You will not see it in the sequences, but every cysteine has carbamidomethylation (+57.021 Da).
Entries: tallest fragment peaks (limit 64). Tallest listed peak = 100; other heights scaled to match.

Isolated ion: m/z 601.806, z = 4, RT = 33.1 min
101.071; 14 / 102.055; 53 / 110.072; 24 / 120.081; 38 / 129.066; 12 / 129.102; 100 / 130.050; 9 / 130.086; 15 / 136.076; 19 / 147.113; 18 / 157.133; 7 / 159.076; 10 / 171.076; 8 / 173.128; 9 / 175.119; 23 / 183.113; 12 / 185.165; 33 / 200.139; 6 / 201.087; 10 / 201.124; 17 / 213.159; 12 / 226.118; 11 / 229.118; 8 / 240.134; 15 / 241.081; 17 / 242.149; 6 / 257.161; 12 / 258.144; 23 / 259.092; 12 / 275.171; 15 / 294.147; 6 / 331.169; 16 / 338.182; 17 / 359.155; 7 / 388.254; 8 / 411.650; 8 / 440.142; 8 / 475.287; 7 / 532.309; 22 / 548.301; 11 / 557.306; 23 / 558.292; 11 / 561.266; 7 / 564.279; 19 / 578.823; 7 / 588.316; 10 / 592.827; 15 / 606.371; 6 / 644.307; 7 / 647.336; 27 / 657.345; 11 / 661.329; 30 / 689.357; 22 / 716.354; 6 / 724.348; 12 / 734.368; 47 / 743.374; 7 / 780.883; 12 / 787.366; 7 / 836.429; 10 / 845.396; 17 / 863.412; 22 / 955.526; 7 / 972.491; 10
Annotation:
* 147.113 = y1 +K
* 275.171 = y2 +Q
* 388.254 = y3 +L
* 475.287 = y4 +S
* 532.309 = y5 +G
* 647.336 = y6 +N[+0.9840]
* 734.368 = y7 +S
* 863.412 = y8 +E
* 213.159 = b2 +LV
* 606.371 = b6
* 955.526 = b9 +YSV
* 557.306 = b11^2+ +TG
* 592.827 = b12^2+ +A
* 657.345 = b13^2+ +E
* 129.102 = y1-18
* 130.086 = y1-17
* 257.161 = y2-18
* 258.144 = y2-17
* 716.354 = y7-18
* 845.396 = y8-18
* 548.301 = b11-18^2+
* 185.165 = a2
* 359.155 = internal TGAE
* 101.071 = Q immonium
* 102.055 = E immonium
* 110.072 = H immonium
* 136.076 = Y immonium
Peptide: LVKGHAYSVTGAEEVESN[+0.9840]GSLQK - almost certain
Modifications: deamidation on N18
Formula: C103H166N28O38
Monoisotopic mass: 2403.1918 Da
Share of listed intensity explained: 56%
Protein: Calpain-2 catalytic subunit (CAPN2, P17655)
Taxon: Homo sapiens
Neutral mass: 2403.195 Da
Residues the ladder does not order: L1-V2, K3-A6, Y7-V9, T10-G11, E14-V15

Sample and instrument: Species of origin: Homo sapiens. Proteolysis: trypsin. Spectra were acquired by HCD fragmentation.